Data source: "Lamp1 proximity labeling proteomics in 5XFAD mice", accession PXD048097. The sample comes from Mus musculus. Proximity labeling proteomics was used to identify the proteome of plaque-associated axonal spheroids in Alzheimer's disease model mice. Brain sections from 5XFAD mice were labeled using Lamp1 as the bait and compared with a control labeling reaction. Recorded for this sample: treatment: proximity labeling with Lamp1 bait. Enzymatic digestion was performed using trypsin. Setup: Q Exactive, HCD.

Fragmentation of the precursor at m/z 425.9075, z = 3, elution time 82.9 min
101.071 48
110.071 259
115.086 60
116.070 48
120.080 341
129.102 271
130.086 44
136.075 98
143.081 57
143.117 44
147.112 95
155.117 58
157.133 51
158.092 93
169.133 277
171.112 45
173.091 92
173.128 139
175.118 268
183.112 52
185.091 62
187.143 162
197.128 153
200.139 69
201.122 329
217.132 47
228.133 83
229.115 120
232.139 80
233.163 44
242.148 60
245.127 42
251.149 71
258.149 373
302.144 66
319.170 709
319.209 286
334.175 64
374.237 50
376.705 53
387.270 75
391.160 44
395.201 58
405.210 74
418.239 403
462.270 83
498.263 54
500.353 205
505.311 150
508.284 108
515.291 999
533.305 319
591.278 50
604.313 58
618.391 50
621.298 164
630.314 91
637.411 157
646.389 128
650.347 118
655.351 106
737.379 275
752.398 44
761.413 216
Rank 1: KYGLALDPVSGR
How sure: almost certain, 99%
Chemical formula: C57H94N16O17 | Calculated mass: 1274.6983 Da | Error: +1.9 ppm | Intensity explained: 57% | Stretches of unproven order: K1-L4
Peak identities: 136.075 [Imm-Y]; 143.117 [int(GL-CO)]; 158.092 [y1-NH3]; 169.133 [int(PV-CO)]; 171.112 [int(GL)]; 175.118 [y1]; 197.128 [int(PV)]; 201.122 [int(LD-CO)]; 229.115 [int(LD)]; 232.139 [y2]; 242.148 [int(GLA)]; 258.149 [y5²⁺]; 302.144 [y3-NH3]; 319.170 [y3]; 334.175 [int(YGL)]; 405.210 [int(YGLA)]; 418.239 [y4]; 462.270 [b4]; 498.263 [y5-NH3]; 505.311 [a5]; 515.291 [y5]; 533.305 [b5]; 618.391 [a6]; 630.314 [y6]; 646.389 [b6]; 761.413 [b7]